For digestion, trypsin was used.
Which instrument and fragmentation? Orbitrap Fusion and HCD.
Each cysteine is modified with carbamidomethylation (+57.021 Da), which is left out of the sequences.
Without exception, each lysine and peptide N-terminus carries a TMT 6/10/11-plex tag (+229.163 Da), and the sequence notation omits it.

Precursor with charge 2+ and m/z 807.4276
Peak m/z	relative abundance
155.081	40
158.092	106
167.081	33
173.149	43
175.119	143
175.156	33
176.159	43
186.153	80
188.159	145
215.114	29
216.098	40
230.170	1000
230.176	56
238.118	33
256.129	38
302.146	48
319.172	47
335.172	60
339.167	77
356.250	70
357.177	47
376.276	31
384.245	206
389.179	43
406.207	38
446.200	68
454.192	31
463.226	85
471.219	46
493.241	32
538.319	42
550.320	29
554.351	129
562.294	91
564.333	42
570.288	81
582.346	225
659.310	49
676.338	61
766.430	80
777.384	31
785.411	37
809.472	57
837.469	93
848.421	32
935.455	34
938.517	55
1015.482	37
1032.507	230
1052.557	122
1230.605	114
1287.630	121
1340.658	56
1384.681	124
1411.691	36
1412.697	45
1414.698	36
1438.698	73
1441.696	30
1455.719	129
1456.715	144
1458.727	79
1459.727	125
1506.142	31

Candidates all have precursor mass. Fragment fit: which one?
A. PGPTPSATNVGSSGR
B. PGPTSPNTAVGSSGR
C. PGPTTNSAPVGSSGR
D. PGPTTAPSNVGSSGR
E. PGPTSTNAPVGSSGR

A = PGPTPSATNVGSSGR.

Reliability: 99%
Fragment annotation: y1 = 175.12 | y3 = 319.17 | y4 = 406.21 | y5 = 463.23 | y6 = 562.29 | y7 = 676.34 | y8 = 777.38 | y9 = 848.42 | y10 = 935.46 | y11 = 1032.51 | y13 = 1230.61 | y14 = 1287.63 | b2 = 384.25 | b4 = 582.35 | b6 = 766.43 | b7 = 837.47 | b8 = 938.52 | b9 = 1052.56 | y1-NH3 = 158.09 | y2-NH3 = 215.11 | y3-NH3 = 302.15 | y4-NH3 = 389.18 | y5-NH3 = 446.20 | y7-NH3 = 659.31 | y11-NH3 = 1015.48 | b4-H2O = 564.33 | a2 = 356.25 | a4 = 554.35 | a7 = 809.47 | internal-GP = 155.08 | internal-TN = 216.10 | internal-GPT-H2O = 238.12 | internal-GPT = 256.13 | internal-TPSA = 357.18 | internal-PSATN = 471.22 | internal-PSATNV = 570.29 | tag ion = 230.17